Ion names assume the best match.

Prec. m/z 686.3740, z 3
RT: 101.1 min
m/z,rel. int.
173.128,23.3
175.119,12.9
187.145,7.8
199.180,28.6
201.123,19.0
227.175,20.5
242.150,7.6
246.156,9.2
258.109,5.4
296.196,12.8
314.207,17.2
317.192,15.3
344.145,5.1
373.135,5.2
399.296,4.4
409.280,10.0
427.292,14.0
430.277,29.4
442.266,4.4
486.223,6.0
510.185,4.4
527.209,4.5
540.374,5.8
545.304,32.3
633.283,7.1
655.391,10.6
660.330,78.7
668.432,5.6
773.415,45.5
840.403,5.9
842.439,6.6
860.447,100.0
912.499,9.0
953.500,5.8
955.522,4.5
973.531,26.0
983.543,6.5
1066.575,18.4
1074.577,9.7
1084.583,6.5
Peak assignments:
- y1, 175.119
- y2, 246.156
- y3, 317.192
- y4, 430.277
- y5, 545.304
- y6, 660.330
- y7, 773.415
- y8, 860.447
- y9, 973.531
- y10, 1074.577
- b2, 227.175
- b3, 314.207
- b4, 427.292
- b5, 540.374
- b6, 668.432
- b8, 912.499
- b9, 983.543
- b10, 1084.583
- y8-H2O, 842.439
- y9-H2O, 955.522
- b3-H2O, 296.196
- b4-H2O, 409.280
- b10-H2O, 1066.575
- a2, 199.180
- a4, 399.296
- internal LS-CO, 173.128
- internal LS, 201.123
- internal LQ, 242.150
- internal QE, 258.109
- internal LDD, 344.145
- internal QED, 373.135
- internal SLLQ, 442.266
- internal LQED, 486.223
Call: ILSLLQEDATLSLDDIAAR 99%
Mods: none | Elemental formula: C89H153N23O32 | Theoretical neutral mass: 2056.1052 Da | Share of listed intensity explained: 93% | Bonds covered: 16 of 18 | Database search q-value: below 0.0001 | Protein match: Transcriptional regulator, AsnC family (Pden_0653, A1AZS1) | Precursor neutral mass: 2056.100 Da | Stretches of unproven order: E7-D8

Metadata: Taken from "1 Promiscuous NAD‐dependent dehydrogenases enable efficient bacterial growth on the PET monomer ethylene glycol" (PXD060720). Origin (species): Paracoccus denitrificans SD1. Experimental condition: material: cells. Cleavage enzyme: trypsin. Mass spectrometer: Orbitrap Exploris 480. Fragmentation method: HCD.